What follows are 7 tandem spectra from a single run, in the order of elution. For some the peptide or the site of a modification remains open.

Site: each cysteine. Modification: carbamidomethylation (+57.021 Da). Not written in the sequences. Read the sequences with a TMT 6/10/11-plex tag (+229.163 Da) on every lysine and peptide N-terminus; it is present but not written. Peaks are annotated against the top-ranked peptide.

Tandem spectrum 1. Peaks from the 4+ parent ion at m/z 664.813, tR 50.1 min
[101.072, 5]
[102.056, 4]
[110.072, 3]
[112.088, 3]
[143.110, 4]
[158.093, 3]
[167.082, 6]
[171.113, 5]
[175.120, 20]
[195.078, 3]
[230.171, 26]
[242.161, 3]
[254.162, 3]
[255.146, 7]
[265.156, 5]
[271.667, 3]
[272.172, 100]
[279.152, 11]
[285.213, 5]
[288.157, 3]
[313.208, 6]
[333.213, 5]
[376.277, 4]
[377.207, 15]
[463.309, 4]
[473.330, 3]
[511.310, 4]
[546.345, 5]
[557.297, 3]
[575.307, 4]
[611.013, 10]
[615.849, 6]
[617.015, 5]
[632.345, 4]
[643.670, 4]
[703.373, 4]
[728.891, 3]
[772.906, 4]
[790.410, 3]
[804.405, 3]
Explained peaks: 175.12 y1, 272.17 y2, 377.21 b1, 575.31 b3, 703.37 b4, 804.41 b10 2+, 158.09 y1-NH3, 254.16 y2-H2O, 255.15 y2-NH3, 511.31 b3-CH4SO, 557.30 b3-H2O, 101.07 Q immonium, 102.06 E immonium, 112.09 R-NH3 immonium, 230.17 intact tag
Sequence: M[Oxidation]PTQSDEEKSPS[Phospho]PTAEDPR
Confidence in the match: 60%
Other candidates: M[Oxidation]PTQSDEEKSPSPT[Phospho]AEDPR (15%); M[Oxidation]PTQSDEEKS[Phospho]PSPTAEDPR (10%)
The doubt is over which residue is modified.

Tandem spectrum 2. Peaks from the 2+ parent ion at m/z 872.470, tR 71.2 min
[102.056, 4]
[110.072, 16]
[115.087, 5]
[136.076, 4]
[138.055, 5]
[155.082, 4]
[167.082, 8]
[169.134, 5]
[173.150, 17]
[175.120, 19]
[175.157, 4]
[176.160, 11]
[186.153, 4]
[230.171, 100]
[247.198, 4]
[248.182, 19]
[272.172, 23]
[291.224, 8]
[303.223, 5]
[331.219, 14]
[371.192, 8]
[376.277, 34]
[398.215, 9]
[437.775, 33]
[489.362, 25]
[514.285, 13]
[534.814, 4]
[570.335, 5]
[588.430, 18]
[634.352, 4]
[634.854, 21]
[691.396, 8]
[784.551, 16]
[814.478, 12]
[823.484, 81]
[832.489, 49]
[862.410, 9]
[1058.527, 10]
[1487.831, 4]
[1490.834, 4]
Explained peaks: 376.28 y1, 489.36 y2, 588.43 y3, 784.55 y5, 331.22 b1, 514.29 b3-H3PO4, 862.41 b7-H3PO4, 1058.53 b9-H3PO4, 303.22 a1, 823.48 prec-H3PO4 2+, 371.19 internal SSPV, 230.17 intact tag
Sequence: TNS[Phospho]SSSSPVVLK
Confidence in the match: 65%
Other candidates: TNSSSSS[Phospho]PVVLK (15%); TNSS[Phospho]SSSPVVLK (10%); TNSSS[Phospho]SSPVVLK (5%)
The doubt is over which residue is modified.

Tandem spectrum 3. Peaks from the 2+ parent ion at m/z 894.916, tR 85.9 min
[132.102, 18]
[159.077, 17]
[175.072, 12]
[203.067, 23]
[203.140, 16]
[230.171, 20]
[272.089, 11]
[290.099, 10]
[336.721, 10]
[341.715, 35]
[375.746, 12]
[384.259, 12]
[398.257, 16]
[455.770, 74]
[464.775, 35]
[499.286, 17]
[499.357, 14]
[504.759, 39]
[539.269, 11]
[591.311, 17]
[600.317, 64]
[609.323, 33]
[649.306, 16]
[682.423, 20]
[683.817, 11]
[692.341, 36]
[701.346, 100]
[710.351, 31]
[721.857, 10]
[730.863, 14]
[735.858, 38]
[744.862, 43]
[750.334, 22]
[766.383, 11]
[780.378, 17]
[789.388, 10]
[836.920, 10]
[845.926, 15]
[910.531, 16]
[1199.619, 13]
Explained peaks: 132.10 y1, 203.14 y2, 499.36 b2, 649.31 b9 2+, 750.33 b11 2+, 682.42 b4-H3PO4, 910.53 b6-H3PO4, 499.29 b7-H3PO4 2+, 539.27 b7-H2O 2+, 1199.62 b9-H3PO4, 600.32 b9-H3PO4 2+, 683.82 b10-H2O 2+, 701.35 b11-H3PO4 2+, 744.86 b12-H3PO4 2+, 780.38 b13-H3PO4 2+, 845.93 prec-H3PO4 2+, 159.08 internal SA, 175.07 internal SS, 203.07 internal DS, 272.09 internal DSS-H2O, 290.10 internal DSS, 230.17 intact tag
Sequence: LRNS[Phospho]LDSSDSDSAL
Confidence in the match: 99%

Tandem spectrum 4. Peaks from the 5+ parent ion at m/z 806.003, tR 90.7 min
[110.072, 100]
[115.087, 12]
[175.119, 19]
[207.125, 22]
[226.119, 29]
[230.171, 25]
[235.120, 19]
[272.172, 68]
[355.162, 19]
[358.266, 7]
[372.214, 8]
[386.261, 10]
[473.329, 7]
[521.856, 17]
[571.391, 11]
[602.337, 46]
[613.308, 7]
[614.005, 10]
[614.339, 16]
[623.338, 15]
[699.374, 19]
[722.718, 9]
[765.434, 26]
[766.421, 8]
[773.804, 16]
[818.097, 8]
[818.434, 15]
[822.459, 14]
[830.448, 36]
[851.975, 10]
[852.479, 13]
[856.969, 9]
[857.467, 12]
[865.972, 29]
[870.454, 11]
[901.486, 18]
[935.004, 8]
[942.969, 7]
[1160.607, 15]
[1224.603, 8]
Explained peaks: 175.12 y1, 272.17 y2, 386.26 b2, 602.34 b4, 830.45 b6, 901.49 b7, 765.43 b11 2+, 822.46 b13 2+, 865.97 b14 2+, 623.34 b15 3+, 699.37 b17 3+, 870.45 y8-H3PO4, 1224.60 y11-H3PO4, 856.97 b14-H2O 2+, 857.47 b14-NH3 2+, 358.27 a2, 207.13 internal PH-CO, 226.12 internal PQ, 235.12 internal PH, 355.16 internal PQE, 110.07 H immonium, 230.17 intact tag
Sequence: GVTDLDAVGKDGGSHIDSTVSPHPQEPM[Oxidation]LTAS[Phospho]PR
Confidence in the match: 80%
Other candidates: GVTDLDAVGKDGGSHIDSTVSPHPQEPM[Oxidation]LT[Phospho]ASPR (5%)
The doubt is over which residue is modified.

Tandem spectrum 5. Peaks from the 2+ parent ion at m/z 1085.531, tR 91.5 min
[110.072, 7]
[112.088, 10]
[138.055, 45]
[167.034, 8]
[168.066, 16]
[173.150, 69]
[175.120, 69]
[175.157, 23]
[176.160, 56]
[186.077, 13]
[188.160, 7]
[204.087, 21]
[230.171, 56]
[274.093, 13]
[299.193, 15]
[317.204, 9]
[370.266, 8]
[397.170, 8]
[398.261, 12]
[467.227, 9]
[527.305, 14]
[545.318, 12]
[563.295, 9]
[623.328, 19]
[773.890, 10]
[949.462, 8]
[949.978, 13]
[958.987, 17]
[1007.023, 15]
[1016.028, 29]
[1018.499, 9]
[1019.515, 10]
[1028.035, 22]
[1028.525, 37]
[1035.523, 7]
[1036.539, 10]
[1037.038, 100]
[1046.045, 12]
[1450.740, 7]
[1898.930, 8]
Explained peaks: 175.12 y1, 623.33 y4, 1035.52 y8, 397.17 b1, 1018.50 y8-NH3, 398.26 b2-H3PO4, 527.31 b3-H3PO4, 949.46 b16-H3PO4 2+, 1036.54 prec-H3PO4 2+, 112.09 R-NH3 immonium, 230.17 intact tag
Sequence: S[Phospho]VEGPGGLEPSLDEYRR
Confidence in the match: 90%

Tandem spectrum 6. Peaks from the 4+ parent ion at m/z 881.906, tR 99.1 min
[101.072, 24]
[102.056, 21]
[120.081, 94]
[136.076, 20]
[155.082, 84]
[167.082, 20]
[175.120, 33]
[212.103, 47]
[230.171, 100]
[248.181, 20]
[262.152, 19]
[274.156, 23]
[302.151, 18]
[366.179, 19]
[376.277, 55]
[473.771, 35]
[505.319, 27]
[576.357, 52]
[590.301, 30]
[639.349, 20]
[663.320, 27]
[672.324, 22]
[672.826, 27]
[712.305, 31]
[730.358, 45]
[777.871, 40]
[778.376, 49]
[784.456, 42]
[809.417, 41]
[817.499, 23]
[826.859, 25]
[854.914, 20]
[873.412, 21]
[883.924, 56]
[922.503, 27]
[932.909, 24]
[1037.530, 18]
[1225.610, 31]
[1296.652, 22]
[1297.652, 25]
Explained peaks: 175.12 y1, 262.15 y2, 639.35 y5, 873.41 y7, 590.30 b4, 826.86 b15 2+, 809.42 y7-CH4SO, 922.50 y8-CH4SO, 1037.53 y9-CH4SO, 1225.61 y11-CH4SO, 1296.65 y12-CH4SO, 730.36 b6-H3PO4, 672.32 b12-H3PO4 2+, 712.31 b12-H2O 2+, 777.87 b15-H3PO4 2+, 854.91 b17-H3PO4 2+, 212.10 internal PGG, 302.15 internal PGF, 366.18 internal PGGPG, 102.06 E immonium, 120.08 F immonium, 136.08 Y immonium, 230.17 intact tag, 672.83 b12-H3PO4 2+ 13C, 778.38 b15-H3PO4 2+ 13C, 1297.65 y12-CH4SO 13C
Sequence: GSSEAS[Phospho]PSRDASPGGPGGPGFASTDISM[Oxidation]YTLSR
Confidence in the match: 80%
Other candidates: GSSEASPSRDAS[Phospho]PGGPGGPGFASTDISM[Oxidation]YTLSR (5%); another sequence or form (15%)
The doubt is over which residue is modified.

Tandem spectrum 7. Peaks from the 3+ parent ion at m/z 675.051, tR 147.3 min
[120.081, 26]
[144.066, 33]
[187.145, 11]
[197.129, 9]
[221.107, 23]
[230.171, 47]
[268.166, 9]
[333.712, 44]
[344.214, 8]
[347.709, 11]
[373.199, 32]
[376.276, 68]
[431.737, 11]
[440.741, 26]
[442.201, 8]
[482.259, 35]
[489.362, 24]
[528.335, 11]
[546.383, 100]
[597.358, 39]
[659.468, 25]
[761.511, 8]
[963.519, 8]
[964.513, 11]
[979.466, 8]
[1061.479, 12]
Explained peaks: 376.28 y1, 489.36 y2, 546.38 y3, 659.47 y4, 344.21 b1, 528.34 b3, 597.36 b4-H3PO4, 230.17 intact tag
Sequence: NLAS[Phospho]PEGTLATLGLK
Confidence in the match: 99%

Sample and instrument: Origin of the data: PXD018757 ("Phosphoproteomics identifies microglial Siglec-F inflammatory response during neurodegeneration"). The analysed material came from Mus musculus. Experimental condition: method: TMT labelled, phosphopeptide enrichment, LC-MS/MS. Enzyme used for proteolysis: trypsin. Fragmentation technique: HCD.